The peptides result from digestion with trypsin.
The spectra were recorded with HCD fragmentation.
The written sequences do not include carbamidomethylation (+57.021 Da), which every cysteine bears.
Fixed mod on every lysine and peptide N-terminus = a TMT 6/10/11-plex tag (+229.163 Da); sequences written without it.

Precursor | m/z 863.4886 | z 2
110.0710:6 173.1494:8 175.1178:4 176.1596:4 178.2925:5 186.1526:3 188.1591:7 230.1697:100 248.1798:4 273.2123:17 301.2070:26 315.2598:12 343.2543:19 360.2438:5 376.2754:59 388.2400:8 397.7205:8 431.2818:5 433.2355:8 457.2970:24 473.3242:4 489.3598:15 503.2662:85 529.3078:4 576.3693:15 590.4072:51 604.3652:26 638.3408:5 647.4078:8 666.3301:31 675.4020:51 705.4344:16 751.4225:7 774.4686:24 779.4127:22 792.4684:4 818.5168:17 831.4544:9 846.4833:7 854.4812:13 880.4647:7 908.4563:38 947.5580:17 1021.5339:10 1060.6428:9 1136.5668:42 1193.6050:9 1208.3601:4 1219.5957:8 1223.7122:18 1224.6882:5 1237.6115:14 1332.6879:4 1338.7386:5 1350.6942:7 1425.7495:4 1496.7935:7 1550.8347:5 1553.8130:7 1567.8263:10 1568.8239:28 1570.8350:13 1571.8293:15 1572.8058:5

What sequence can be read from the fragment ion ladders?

The precursor ion (m/z 863.4886, charge 2+) has a neutral mass of 1724.963 Da.

Series: y; read from: C-terminus; start: water plus a proton (19.018):
y1 376.2754: +357.2576 = K(+229.16)
y2 489.3598: +113.0844 = L/I
y3 590.4072: +101.0474 = T
y4 705.4344: +115.0272 = D
y5 818.5168: +113.0824 = L/I
y6 947.5580: +129.0412 = E
y7 1060.6428: +113.0848 = L/I
y8 1223.7122: +163.0694 = Y
y9 1338.7386: +115.0264 = D
Last y ion to MH+: 387.23 = a gap that could be A + S, or G + T, after taking off the terminal +229.16

The b series goes from the N-terminus, and its starting value is a proton (1.007):
b1 301.2070: +300.1997 = A with the terminal +229.16
b2 388.2400: +87.0330 = S
b3 503.2662: +115.0262 = D
b4 666.3301: +163.0639 = Y
b5 779.4127: +113.0826 = L/I
b6 908.4563: +129.0436 = E
b7 1021.5339: +113.0776 = L/I
b8 1136.5668: +115.0329 = D
b9 1237.6115: +101.0447 = T
b10 1350.6942: +113.0827 = L/I
Subtracting water and the last b ion from MH+: 357.27 = K(+229.16)

Peptide match ASDYLELDTIK; calc. mass 1724.960 Da. The steps do not tell L from I, so the letters chosen there are not shown by the ladders.

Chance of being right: 0.99
Annotated peaks:
230.1697  cleaved tag
273.2123  a1
301.2070  b1
360.2438  a2
376.2754  y1
388.2400  b2
489.3598  y2
503.2662  b3
590.4072  y3
666.3301  b4
705.4344  y4
751.4225  a5
779.4127  b5
818.5168  y5
854.4812  prec-H2O++
880.4647  a6
908.4563  b6
947.5580  y6
1021.5339  b7
1060.6428  y7
1136.5668  b8
1219.5957  b9-H2O
1223.7122  y8
1237.6115  b9
1332.6879  b10-H2O
1338.7386  y9
1350.6942  b10